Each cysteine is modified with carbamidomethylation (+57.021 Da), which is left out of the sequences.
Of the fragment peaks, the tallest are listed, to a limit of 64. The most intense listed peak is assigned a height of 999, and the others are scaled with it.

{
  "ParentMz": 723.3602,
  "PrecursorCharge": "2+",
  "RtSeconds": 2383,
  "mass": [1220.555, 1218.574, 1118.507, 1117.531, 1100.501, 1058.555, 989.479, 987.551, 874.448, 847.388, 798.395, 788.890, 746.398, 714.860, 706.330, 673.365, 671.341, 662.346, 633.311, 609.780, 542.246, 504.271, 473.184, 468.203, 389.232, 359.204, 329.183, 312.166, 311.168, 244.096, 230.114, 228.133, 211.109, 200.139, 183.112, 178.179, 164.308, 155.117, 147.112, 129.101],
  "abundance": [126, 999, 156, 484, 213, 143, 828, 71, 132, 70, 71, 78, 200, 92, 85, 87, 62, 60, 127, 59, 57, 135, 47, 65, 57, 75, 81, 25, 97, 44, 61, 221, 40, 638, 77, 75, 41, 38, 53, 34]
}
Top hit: NLTQDQLEDLEK [0.99]
PTMs: none
Formula: C60H100N16O25
Precursor mass error: +0.9 ppm
Bonds covered: 9 of 11
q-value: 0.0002
Organism: Drosophila melanogaster
Stretches of unproven order: N1-L2, L10-E11
Peaks accounted for: 147.11 y1 | 389.23 y3 | 504.27 y4 | 633.31 y5 | 746.40 y6 | 874.45 y7 | 989.48 y8 | 1117.53 y9 | 1218.57 y10 | 228.13 b2 | 329.18 b3 | 129.10 y1-H2O | 1100.50 y9-NH3 | 211.11 b2-NH3 | 311.17 b3-H2O | 200.14 a2 | 714.86 prec-NH3 2+ | 230.11 internal TQ

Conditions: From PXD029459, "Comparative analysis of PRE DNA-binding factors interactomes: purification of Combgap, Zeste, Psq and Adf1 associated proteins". Organism: Drosophila melanogaster. Proteolytic enzyme: trypsin. The instrument in this experiment was Orbitrap Fusion Lumos.